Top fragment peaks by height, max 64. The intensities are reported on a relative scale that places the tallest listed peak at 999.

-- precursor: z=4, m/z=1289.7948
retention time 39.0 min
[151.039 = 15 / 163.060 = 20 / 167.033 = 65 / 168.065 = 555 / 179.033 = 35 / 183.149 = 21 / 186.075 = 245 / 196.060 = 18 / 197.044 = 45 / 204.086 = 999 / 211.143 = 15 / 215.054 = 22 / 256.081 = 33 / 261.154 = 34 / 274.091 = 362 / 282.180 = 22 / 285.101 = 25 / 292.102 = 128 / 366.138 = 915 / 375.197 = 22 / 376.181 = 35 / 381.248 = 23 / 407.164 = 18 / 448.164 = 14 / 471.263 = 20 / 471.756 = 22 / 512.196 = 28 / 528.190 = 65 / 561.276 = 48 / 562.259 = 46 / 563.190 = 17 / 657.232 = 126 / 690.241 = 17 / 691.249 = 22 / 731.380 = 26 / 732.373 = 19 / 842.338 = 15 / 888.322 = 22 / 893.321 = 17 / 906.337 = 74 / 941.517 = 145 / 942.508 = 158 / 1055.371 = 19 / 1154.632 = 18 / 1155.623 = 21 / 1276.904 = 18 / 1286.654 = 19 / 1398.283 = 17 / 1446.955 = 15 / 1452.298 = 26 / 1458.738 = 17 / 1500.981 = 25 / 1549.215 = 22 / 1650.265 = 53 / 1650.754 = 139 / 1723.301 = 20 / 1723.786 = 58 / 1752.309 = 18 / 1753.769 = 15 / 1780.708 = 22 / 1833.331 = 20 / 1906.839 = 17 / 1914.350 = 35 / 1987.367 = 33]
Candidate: unassigned
Precursor neutral mass: 5155.150 Da

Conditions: Proteins were digested with trypsin. Fragmentation = HCD.